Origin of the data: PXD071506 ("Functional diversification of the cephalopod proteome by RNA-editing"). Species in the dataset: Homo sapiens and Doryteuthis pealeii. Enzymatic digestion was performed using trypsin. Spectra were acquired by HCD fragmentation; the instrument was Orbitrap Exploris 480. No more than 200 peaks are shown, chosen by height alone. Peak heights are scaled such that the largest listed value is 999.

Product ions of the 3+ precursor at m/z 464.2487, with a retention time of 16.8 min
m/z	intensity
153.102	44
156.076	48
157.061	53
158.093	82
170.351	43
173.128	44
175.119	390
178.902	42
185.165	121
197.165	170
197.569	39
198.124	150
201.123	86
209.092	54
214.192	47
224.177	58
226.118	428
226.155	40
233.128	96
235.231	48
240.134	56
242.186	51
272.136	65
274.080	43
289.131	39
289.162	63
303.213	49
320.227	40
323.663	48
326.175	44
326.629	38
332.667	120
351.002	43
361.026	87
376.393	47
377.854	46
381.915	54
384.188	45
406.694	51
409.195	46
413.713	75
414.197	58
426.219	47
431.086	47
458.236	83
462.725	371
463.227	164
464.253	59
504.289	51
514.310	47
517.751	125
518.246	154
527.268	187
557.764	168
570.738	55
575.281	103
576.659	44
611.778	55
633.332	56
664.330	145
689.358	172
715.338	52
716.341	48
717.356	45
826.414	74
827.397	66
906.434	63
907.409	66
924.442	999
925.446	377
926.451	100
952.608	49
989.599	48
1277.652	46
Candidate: KIPQPYHTHNR
How sure: firm, 99%
Modifications: none
Matched intensity: 54%
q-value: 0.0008
Protein match: Sec1-like protein (O62547)
Residues: 456-466
Precursor neutral mass: 1389.724 Da
Fragment annotation: 175.119 = y1 | 289.162 = y2 | 426.219 = y3 | 527.268 = y4 | 664.330 = y5 | 332.667 = y5^2 | 827.397 = y6 | 414.197 = y6^2 | 924.442 = y7 | 575.281 = y9^2 | 242.186 = b2 | 158.093 = y1-NH3 | 272.136 = y2-NH3 | 409.195 = y3-NH3 | 323.663 = y5-H2O^2 | 906.434 = y7-H2O | 907.409 = y7-NH3 | 517.751 = y8-H2O^2 | 518.246 = y8-NH3^2 | 224.177 = b2-H2O | 214.192 = a2 | 198.124 = int. PQ-CO | 226.118 = int. PQ | 925.446 = y7 M+1 | 926.451 = y7 M+2